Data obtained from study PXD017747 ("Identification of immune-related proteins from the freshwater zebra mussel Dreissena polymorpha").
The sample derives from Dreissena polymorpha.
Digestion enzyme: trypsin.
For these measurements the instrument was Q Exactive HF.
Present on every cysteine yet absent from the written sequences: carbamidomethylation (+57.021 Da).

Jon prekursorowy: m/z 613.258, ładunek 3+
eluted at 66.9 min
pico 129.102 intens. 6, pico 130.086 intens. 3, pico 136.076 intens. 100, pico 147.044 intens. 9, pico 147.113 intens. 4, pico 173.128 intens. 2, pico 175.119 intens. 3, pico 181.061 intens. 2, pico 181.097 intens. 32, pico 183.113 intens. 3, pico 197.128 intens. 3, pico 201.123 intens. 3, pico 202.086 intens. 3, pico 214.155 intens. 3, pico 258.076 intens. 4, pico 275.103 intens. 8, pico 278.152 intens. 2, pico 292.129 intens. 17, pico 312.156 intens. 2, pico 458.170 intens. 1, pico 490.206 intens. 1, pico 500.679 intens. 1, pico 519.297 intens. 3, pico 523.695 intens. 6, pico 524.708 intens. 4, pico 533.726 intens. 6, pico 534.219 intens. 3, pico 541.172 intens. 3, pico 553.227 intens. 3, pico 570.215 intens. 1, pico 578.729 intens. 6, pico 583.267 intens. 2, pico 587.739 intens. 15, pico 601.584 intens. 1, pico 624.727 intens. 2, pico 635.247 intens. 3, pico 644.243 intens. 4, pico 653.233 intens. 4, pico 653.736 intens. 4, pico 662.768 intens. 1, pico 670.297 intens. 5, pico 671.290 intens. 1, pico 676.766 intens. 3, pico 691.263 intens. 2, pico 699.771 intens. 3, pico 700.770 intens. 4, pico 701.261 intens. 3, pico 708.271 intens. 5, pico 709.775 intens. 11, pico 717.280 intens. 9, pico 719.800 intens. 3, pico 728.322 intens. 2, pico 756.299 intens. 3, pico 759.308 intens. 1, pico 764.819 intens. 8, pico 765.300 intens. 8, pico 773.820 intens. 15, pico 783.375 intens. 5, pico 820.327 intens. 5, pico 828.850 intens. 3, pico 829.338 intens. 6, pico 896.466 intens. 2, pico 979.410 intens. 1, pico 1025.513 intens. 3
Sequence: YQLGSDCSCPILQMK, carrying a calcium ion in place of two protons (+37.947 Da) at an undetermined site [40%]
Observed mass: 1836.752 Da
Assignments: 147.113 (y(1)+); 278.152 (y(2)+); 519.297 (y(4)+); 717.280 (y(12)++); 773.820 (y(13)++); 292.129 (b(2)+); 129.102 (y(1)-H2O+); 130.086 (y(1)-NH3+); 708.271 (y(12)-H2O++); 764.819 (y(13)-H2O++); 828.850 (y(14)-H2O++); 829.338 (y(14)-NH3++); 275.103 (b(2)-NH3+); 136.076 (immonium Y)